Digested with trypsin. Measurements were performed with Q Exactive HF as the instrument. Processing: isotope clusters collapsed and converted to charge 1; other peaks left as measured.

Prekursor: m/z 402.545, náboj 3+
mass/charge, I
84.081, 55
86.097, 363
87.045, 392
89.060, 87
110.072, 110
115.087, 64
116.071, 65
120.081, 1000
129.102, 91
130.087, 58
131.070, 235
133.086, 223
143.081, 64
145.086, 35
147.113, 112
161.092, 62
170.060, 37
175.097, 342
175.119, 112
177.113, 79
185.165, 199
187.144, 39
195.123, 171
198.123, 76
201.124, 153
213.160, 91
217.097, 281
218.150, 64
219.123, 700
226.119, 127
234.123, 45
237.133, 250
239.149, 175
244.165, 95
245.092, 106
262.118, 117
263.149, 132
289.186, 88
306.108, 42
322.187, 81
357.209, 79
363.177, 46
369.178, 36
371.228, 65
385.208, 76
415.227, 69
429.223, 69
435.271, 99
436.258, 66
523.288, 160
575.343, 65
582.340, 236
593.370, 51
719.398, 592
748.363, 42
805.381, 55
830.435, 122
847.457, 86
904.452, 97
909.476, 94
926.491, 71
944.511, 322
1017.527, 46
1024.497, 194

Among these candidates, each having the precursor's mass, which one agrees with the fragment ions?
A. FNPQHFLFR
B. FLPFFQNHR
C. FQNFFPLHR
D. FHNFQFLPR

Selected: A, FNPQHFLFR.

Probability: 99%
Fragment matches:
86.10 immonium L/I
110.07 immonium H
120.08 immonium F
175.12 y(1)
234.12 a(2)
245.09 b(2)-NH3
262.12 b(2)
322.19 y(2)
363.18 internal-PQH
435.27 y(3)
582.34 y(4)
719.40 y(5)
830.44 y(6)-NH3
847.46 y(6)
944.51 y(7)